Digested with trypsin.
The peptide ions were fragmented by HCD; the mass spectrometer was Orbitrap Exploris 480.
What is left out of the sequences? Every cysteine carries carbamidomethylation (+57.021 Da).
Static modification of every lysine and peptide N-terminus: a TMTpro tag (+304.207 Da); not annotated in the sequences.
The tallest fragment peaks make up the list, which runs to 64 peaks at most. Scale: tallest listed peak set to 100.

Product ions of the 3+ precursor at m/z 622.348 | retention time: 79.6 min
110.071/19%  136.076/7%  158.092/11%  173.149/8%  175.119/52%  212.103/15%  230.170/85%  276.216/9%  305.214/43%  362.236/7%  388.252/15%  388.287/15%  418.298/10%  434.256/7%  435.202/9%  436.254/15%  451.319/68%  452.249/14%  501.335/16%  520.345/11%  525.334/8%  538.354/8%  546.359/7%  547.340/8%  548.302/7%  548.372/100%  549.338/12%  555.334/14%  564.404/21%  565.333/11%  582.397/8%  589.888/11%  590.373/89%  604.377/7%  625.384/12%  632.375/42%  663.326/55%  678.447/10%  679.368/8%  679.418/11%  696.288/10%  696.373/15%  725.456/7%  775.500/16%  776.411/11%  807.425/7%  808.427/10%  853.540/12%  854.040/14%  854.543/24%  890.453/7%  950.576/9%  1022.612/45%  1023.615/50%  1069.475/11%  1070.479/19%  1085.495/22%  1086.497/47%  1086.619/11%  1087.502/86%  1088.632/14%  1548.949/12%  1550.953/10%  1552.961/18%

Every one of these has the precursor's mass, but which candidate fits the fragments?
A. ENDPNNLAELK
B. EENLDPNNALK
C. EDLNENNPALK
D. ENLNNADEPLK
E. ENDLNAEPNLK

Option: E; peptide: ENDLNAEPNLK.

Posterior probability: 0.99
Fragment annotation:
- 451.319: y(1)
- 663.326: b(3)
- 305.214: intact tag
- 564.404: y(2)
- 775.500: y(4)
- 388.252: y(4)²⁺
- 776.411: b(4)
- 678.447: y(3)
- 434.256: b(1)
- 548.302: b(2)
- 890.453: b(5)